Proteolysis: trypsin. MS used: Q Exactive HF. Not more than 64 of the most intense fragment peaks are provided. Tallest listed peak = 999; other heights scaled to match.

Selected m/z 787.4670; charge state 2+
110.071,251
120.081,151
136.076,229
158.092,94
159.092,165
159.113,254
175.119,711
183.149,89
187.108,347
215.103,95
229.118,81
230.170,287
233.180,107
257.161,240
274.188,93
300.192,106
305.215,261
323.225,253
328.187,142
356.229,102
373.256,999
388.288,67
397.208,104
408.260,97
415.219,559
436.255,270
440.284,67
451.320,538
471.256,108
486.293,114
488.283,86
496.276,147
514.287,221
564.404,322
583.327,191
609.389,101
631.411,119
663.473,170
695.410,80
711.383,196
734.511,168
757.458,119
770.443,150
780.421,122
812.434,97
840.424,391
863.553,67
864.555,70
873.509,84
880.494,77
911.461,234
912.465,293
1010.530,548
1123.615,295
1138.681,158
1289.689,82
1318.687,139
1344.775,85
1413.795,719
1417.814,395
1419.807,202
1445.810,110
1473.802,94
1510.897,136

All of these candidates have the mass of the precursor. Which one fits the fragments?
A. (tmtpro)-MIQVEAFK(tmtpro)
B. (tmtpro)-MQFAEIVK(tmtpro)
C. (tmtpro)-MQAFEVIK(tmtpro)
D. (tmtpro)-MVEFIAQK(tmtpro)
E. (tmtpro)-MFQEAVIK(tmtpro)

E
b and y ions with a match: 4 for A, 8 for B, 8 for C, 4 for D and 13 for E.

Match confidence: 99%
Fragment ions: 120.081 (imm F); 305.215 (cleaved tag); 408.260 (a1+); 436.255 (b1+); 451.320 (y1+); 564.404 (y2+); 583.327 (b2+); 663.473 (y3+); 711.383 (b3+); 734.511 (y4+); 812.434 (a4+); 840.424 (b4+); 863.553 (y5+); 864.555 (y5+ 13C); 911.461 (b5+); 1010.530 (b6+); 1123.615 (b7+); 1138.681 (y7+)